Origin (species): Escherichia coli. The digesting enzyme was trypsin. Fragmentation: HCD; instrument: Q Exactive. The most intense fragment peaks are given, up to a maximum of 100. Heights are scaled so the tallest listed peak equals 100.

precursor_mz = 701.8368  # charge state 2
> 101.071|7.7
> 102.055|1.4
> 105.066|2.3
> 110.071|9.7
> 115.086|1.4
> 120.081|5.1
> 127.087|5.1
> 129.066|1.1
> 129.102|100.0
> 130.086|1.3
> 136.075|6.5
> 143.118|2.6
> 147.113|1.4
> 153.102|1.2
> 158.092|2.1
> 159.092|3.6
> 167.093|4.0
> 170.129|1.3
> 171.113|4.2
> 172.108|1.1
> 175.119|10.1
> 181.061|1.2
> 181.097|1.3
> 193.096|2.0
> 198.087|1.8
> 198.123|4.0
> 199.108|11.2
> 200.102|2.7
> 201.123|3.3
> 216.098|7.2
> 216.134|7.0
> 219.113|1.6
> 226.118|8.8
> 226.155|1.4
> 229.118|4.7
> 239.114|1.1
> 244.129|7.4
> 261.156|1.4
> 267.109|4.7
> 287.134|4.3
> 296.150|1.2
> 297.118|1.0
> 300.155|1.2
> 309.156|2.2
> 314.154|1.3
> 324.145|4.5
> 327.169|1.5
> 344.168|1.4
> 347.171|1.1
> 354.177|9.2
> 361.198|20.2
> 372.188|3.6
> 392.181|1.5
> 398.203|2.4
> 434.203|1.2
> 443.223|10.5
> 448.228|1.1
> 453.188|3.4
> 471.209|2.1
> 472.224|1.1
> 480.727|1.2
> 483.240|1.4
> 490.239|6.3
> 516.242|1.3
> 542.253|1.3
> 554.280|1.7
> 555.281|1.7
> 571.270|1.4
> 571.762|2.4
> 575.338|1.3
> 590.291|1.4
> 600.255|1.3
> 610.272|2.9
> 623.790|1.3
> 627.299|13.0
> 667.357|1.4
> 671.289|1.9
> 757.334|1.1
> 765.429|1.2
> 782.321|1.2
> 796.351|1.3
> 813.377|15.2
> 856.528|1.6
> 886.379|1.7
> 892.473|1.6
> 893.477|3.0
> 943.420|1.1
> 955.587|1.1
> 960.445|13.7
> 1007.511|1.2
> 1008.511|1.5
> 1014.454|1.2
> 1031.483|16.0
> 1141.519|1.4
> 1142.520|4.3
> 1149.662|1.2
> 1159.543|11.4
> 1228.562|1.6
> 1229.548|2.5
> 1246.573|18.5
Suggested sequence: (cam)-VSQAFWHEWR - 85%
Mods: carbamidomethylation on the N-terminus | Formula: C66H87N19O16 | Cleavages seen: 9 of 9 | Taxon: Escherichia coli | Neutral mass: 1401.659 Da
Identified fragments: 101.071 is Q immonium, 102.055 is E immonium, 110.071 is H immonium, 120.081 is F immonium, 129.102 is a1, 158.092 is y1-NH3, 159.092 is W immonium, 172.108 is int QA-CO, 175.119 is y1, 198.087 is int SQ-H2O, 200.102 is int QA, 216.098 is int SQ, 216.134 is a2, 219.113 is int AF, 226.118 is b2-H2O, 239.114 is int HE-CO, 244.129 is b2, 267.109 is int HE, 287.134 is int SQA, 296.150 is int WH-CO, 324.145 is int WH, 344.168 is y2-NH3, 347.171 is int QAF, 354.177 is b3-H2O, 361.198 is y2, 372.188 is b3, 434.203 is int SQAF, 443.223 is b4, 453.188 is int WHE, 471.209 is int FWH, 472.224 is y3-H2O, 480.727 is y6^2, 490.239 is y3, 516.242 is y7^2, 542.253 is int AFWH, 571.270 is y8-H2O^2, 571.762 is y8-NH3^2, 590.291 is b5, 600.255 is int FWHE, 610.272 is y4-NH3, 623.790 is y9^2, 627.299 is y4, 796.351 is y5-NH3, 813.377 is y5, 943.420 is y6-NH3, 960.445 is y6, 1014.454 is y7-NH3, 1031.483 is y7, 1142.520 is y8-NH3, 1159.543 is y8, 1228.562 is b9, 1229.548 is y9-NH3, 1246.573 is y9